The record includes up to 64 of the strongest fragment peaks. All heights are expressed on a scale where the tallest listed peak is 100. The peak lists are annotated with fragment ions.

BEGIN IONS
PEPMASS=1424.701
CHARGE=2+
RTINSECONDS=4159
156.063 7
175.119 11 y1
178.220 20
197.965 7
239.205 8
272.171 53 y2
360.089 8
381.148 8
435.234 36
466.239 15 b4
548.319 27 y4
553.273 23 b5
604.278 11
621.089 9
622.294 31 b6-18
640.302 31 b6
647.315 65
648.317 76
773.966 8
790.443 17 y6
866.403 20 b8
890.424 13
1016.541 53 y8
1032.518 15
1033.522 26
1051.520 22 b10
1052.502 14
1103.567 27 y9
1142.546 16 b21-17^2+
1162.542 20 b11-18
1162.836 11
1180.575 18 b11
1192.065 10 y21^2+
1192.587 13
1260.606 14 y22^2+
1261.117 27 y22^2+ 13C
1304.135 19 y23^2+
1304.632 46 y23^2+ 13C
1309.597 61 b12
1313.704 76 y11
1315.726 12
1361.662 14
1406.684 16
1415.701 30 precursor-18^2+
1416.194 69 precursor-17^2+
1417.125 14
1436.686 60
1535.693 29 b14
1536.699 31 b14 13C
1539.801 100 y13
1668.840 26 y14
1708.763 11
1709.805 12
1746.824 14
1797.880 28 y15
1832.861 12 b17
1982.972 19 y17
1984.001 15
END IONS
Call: LQSHSSPEGKEEPEPLSPELEYIPR (very strong, 99%)
Modifications: none | Theoretical neutral mass: 2847.3927 Da | Bonds covered: 16 of 24 | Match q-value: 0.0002 | Protein: Probable thioesterase PNKD (PNKD, Q8N490) | Residues: 41-65 | Taxon: Homo sapiens | Termini: one end was not made by the enzyme | Order taken from the database: L1-Q2, P7-E8, G9-K10, P13-E14, P15-L16, P18-E19, L20-E21, Y22-I23

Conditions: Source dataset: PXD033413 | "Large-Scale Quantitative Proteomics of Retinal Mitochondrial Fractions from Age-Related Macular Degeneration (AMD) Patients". Taxonomy: Homo sapiens. Sample conditions: material: retinal pigment epithelium, organelle-enriched fraction; clinical group: early AMD (Minnesota Grading System stage 2). The proteins had been digested by trypsin. Which instrument? Orbitrap Fusion Lumos.